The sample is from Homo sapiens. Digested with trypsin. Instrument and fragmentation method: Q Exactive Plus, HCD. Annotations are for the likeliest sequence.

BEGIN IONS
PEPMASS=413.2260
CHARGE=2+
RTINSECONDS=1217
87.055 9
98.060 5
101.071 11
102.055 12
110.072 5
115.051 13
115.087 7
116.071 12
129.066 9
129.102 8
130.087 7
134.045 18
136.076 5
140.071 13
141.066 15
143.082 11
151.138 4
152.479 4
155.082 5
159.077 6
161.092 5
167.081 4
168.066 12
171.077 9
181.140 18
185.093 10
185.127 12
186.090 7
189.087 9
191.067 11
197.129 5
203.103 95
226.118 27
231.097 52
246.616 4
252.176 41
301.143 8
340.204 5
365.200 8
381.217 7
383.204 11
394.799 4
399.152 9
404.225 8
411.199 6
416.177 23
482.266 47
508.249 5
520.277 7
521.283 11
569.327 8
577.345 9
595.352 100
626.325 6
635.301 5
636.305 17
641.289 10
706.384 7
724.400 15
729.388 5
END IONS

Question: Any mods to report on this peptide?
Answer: Yes; a heavy SILAC label on R7.

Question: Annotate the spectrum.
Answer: 102.055 E immonium, 181.140 y1, 203.103 a2, 231.097 b2, 252.176 y2, 381.217 y3, 404.225 precursor-18^2, 482.266 y4, 577.345 y5-18, 595.352 y5, 706.384 y6-18, 724.400 y6

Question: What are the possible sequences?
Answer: TELTEAR(+6.02)
Confidence: firm, 99%
Not ruled out: none found

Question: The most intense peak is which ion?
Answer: That peak, m/z 595.352, is y5: the last 5 residues (LTEAR), charge 1+.